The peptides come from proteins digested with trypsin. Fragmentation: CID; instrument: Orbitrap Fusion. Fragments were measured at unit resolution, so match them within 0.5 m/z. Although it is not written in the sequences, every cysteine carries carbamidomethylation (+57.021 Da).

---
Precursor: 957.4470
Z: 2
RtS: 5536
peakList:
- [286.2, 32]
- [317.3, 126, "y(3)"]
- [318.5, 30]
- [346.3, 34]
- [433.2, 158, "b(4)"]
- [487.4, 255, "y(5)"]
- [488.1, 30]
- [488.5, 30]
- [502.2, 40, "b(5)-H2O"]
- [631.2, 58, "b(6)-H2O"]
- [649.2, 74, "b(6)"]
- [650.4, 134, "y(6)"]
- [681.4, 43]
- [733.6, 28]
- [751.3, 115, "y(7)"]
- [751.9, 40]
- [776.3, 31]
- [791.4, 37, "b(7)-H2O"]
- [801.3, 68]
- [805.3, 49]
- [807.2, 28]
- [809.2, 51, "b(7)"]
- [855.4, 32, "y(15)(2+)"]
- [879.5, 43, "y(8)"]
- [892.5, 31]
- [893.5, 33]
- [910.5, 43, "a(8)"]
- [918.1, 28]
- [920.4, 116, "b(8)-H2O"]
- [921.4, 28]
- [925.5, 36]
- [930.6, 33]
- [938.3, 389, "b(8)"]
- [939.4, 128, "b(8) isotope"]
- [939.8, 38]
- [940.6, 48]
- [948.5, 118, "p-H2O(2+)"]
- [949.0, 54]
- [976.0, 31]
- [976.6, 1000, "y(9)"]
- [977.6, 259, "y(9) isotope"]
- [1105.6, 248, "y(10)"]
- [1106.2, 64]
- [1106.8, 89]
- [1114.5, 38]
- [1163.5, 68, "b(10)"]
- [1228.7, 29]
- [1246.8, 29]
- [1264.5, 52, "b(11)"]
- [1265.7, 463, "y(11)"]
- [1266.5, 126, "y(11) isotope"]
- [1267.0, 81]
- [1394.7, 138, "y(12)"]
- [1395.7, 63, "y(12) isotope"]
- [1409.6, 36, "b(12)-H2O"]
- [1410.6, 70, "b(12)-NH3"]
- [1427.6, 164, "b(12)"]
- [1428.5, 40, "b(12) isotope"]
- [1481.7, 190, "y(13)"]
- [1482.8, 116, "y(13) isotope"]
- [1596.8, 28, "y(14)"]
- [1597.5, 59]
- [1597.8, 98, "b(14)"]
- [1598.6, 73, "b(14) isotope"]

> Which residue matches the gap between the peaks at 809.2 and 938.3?
That is a gap of 129.1, so it matches glutamate (E) (residue mass 129.0).

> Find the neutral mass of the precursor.
1912.879 Da, calculated as (m/z − 1.00728) × 2.

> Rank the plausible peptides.
FGLDSECEPQTYGIGLK (99%)

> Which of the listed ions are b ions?
b4, b6, b7, b8, b10, b11, b12 and b14.

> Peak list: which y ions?
y3, y5, y6, y7, y8, y9, y10, y11, y12, y13, y14 and y15.

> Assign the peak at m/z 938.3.
That peak, m/z 938.3, is b(8): the first 8 residues (FGLDSECE), charge 1+.

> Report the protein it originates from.
Electron transfer flavoprotein-ubiquinone oxidoreductase (AB1Y20_007955, A0AB34IT03), residues 245 to 261.